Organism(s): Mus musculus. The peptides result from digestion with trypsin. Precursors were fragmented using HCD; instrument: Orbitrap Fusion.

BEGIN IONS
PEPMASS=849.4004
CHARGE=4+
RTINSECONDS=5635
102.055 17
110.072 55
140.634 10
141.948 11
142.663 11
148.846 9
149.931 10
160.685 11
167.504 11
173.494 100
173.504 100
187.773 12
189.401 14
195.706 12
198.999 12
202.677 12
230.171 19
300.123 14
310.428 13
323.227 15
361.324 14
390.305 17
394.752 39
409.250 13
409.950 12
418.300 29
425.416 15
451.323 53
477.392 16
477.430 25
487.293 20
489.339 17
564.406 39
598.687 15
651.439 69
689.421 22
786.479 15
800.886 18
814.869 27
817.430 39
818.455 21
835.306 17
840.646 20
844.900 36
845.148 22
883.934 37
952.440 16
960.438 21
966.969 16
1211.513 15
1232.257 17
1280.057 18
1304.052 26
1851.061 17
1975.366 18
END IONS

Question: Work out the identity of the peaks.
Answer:
- 451.32: y1 +K[TMTpro]
- 564.41: y2 +L
- 651.44: y3 +S
- 394.75: y4++ +H
- 487.29: y7++ +GGA
- 883.93: y13++
- 418.30: b1 +[TMTpro]-I
- 489.34: b2 +A
- 689.42: b4 +AE
- 818.46: b5 +E
- 814.87: b12++
- 960.44: b14++ +YQ
- 1211.51: b18++
- 1304.05: b21++ +GGA
- 1280.06: y20-H2O++
- 390.31: a1
- 844.90: prec-H2O++++
- 845.15: prec-NH3++++
- 102.06: imm E
- 110.07: imm H

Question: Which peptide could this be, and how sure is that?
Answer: [TMTpro]-IAAEEEEENDGHYQEEEDGGAHSLK[TMTpro]
Est. probability: 99%

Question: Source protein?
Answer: Autophagy-related protein 2 homolog B (Atg2b, Q80XK6), residues 863 to 887.

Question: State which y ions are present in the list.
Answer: y1, y2, y3, y4, y7 and y13.